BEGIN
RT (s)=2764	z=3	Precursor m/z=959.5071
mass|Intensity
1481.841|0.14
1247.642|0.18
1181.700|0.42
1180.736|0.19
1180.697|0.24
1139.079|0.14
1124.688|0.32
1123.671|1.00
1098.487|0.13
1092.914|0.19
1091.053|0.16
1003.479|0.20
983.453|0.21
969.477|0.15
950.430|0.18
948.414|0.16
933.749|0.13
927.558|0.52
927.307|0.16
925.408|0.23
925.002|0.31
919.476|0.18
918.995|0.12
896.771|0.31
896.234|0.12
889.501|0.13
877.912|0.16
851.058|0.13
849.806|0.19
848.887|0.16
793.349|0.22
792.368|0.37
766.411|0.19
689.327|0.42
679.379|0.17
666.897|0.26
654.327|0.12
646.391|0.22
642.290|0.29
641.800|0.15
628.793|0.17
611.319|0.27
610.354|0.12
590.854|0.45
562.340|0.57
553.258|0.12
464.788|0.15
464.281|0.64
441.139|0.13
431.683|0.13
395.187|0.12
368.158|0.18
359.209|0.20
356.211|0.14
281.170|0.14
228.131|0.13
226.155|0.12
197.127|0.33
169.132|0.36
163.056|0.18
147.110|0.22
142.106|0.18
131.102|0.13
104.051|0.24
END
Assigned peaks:
| m/z | ion |
|---|---|
| 646.391 | y6 |
| 927.558 | y9 +PAI |
| 464.281 | y9^2 |
| 1123.671 | y11 +PV |
| 562.340 | y11^2 |
| 1180.697 | y12 +G |
| 590.854 | y12^2 |
| 1481.841 | y15 +MGI |
| 679.379 | b6 |
| 766.411 | b7 +S |
| 983.453 | b9 +GC(cam) |
| 1098.487 | b10 +D |
| 666.897 | y14-18^2 |
| 1091.053 | y22-17^2 |
| 368.158 | internal GYF |
| 104.051 | imm M |
Proposed sequence: IVGYFVSGC(cam)DPSIMGIGPVPAISGALKK(carb)
Match confidence: long shot, 35%
Neutral mass: 2875.499 Da

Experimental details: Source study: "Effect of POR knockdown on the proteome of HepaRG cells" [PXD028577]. The sample under study is from Homo sapiens. Proteomic effects of CRISPR/Cas9-mediated POR knockdown in the human hepatic cell line HepaRG were studied. Two independent POR knockdown lines were compared with a vector control line using label-free LC-MS/MS, with three biological replicates each. Cleaved with trypsin. Instrument for these spectra: 6550 iFunnel Q-TOF LC/MS.